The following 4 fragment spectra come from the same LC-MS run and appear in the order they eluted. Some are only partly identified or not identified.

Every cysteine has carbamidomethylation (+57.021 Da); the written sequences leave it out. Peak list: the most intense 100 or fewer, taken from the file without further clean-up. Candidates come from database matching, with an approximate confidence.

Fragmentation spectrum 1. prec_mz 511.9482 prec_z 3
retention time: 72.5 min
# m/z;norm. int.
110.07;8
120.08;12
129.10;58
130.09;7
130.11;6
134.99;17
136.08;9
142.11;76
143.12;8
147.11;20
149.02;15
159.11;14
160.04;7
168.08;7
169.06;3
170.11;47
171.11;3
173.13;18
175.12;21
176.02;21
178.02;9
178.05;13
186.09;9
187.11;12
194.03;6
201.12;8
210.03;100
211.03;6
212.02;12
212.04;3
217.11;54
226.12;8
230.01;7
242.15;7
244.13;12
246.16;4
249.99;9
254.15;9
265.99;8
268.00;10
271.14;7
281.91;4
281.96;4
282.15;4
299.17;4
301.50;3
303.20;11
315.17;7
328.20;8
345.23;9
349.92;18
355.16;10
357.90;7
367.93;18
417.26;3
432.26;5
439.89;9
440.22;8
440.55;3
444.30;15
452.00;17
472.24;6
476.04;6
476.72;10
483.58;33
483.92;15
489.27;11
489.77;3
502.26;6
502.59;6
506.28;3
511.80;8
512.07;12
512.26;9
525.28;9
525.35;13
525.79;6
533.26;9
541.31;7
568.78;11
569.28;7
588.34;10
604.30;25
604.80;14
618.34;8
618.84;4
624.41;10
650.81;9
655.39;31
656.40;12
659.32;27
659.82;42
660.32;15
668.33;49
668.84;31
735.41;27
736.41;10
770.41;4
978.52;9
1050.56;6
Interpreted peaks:
120.08: immonium F
129.10: y1-H2O
130.09: y1-NH3
130.11: y1-H2O isotope
147.11: y1
168.08: b2-H2O
169.06: b2-NH3
186.09: b2
282.15: b3-NH3
299.17: b3
303.20: y3
432.26: y8^2
472.24: y5-NH3
489.27: y5
588.34: y6
618.34: y12^2
618.84: y12^2 isotope
735.41: y7
736.41: y7 isotope
Matches:
#1 QGISVAN(deam)KFVADGVK: 90%
Formula: C68H112N18O22 | Calculated monoisotopic mass: 1532.8199 Da | Matched intensity: 16% | Order not fixed by the main ion series: Q1-G2, S4-N7, A11-D12, G13-V14

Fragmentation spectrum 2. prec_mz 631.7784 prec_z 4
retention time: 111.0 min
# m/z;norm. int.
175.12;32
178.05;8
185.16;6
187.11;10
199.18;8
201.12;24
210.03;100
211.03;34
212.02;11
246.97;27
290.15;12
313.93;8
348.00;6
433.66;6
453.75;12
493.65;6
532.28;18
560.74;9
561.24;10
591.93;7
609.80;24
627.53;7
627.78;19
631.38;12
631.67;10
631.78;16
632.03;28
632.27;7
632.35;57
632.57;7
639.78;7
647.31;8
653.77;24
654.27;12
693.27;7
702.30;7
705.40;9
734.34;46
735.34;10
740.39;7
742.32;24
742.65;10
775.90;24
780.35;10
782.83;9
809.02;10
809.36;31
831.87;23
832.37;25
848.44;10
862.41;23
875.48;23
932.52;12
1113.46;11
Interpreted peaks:
175.12: y1
187.11: b2
290.15: y2
532.28: y4
609.80: y10^2
627.53: prec-NH3^4
627.78: prec-NH3^4 isotope
647.31: y5
734.34: y6
735.34: y6 isotope
742.32: y20^3
742.65: y20^3 isotope
809.02: y22^3
831.87: b16^2
832.37: b16^2 isotope
862.41: y7
Matches:
#1 VSLSGFTGAFDGEPMKQSDLEDR plus a calcium ion in place of two protons (+37.947 Da), site not determined: 40%
#2 other: 60%

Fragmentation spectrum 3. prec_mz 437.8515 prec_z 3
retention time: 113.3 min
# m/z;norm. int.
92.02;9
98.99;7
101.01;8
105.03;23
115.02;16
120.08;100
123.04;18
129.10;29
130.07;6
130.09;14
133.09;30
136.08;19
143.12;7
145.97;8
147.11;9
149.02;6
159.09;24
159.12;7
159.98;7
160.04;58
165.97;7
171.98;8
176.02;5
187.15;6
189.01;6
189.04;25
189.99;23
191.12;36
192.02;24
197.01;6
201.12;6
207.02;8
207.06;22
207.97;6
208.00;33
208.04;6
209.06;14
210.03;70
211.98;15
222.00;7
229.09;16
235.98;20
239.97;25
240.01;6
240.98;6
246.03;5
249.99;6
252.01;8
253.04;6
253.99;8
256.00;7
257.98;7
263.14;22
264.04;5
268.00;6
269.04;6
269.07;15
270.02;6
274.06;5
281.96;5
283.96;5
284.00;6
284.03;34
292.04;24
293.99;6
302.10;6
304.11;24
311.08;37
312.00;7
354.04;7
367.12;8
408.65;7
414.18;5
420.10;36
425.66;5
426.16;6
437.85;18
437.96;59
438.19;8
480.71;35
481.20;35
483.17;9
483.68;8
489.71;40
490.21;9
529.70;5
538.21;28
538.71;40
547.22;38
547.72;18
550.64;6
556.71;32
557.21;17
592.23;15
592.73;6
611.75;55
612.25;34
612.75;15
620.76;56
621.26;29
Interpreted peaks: nothing assigned
Matches: not identified

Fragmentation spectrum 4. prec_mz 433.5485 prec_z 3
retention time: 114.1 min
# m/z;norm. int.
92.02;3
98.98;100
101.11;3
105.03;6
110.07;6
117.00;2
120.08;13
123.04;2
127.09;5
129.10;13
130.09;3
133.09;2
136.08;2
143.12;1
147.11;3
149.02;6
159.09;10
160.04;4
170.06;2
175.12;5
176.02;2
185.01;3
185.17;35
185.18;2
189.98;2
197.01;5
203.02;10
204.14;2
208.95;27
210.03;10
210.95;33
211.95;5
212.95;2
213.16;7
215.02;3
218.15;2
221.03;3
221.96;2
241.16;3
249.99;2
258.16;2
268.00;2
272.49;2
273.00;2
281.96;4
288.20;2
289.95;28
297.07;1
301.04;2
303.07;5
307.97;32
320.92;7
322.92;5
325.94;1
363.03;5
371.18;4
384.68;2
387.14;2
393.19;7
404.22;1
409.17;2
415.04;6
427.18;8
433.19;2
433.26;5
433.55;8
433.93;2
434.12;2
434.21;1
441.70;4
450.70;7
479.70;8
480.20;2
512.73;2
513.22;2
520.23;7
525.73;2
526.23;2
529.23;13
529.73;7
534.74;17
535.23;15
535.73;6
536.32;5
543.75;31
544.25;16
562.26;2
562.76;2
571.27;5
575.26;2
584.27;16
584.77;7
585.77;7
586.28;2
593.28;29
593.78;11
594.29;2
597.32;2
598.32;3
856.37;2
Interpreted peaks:
101.11: immonium K
129.10: y1-H2O
130.09: y1-NH3
147.11: y1
159.09: immonium W
185.17: a2
204.14: y2
213.16: b2
384.68: y7-NH3^2
393.19: y7^2
433.55: prec^3
441.70: y8-H2O^2
450.70: y8^2
534.74: y9-H2O^2
535.23: y9-NH3^2
535.73: y9-NH3^2 isotope
543.75: y9^2
544.25: y9^2 isotope
584.27: y10-H2O^2
584.77: y10-H2O^2 isotope
593.28: y10^2
593.78: y10^2 isotope
594.29: y10^2 2nd isotope
Matches:
#1 LVWDTILSEGK with a calcium ion in place of two protons (+37.947 Da) (unlocalised): 90%

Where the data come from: Proteins were cut into peptides with trypsin. Run on Q Exactive.